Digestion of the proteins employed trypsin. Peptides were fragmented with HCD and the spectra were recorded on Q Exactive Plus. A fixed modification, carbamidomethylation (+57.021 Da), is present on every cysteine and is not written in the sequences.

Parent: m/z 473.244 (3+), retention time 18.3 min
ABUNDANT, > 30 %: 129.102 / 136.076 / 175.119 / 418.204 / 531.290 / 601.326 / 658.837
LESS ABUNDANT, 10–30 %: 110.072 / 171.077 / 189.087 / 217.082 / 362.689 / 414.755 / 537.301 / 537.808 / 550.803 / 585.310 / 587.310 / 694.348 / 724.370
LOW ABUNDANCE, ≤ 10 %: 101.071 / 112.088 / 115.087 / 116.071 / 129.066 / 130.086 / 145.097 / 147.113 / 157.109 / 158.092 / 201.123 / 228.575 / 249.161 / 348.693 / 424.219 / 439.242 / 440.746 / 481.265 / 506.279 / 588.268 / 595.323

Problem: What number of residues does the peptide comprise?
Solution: 12 amino acid residues.

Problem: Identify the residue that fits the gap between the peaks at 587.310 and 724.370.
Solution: The spacing of 137.060 matches histidine (H), whose residue mass is 137.059.

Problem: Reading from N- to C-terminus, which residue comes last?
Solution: R = arginine.

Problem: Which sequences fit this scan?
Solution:
  TDTLRHYIGGER: 0.99

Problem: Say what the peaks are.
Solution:
- y1 +R, 175.12
- y4 +GGE, 418.20
- y5 +I, 531.29
- y6 +Y, 694.35
- y9++ +LRH, 550.80
- y10++ +T, 601.33
- y11++ +D, 658.84
- b2 +TD, 217.08
- b5 +TLR, 587.31
- b6 +H, 724.37
- b6++, 362.69
- y1-H2O, 157.11
- y1-NH3, 158.09
- a2, 189.09
- immonium H, 110.07
- immonium R-NH3, 112.09
- immonium Y, 136.08

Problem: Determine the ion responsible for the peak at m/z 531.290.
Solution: The m/z 531.290 peak is y5, meaning the last 5 residues (IGGER), charge 1+.

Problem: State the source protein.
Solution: Alpha-ketoglutaric semialdehyde dehydrogenase xylA (xylA, A0A0H3C801), residues 2 to 13.

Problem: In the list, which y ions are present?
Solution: y1, y4, y5, y6, y9, y10 and y11.

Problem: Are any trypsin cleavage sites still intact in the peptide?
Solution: 1: after R5.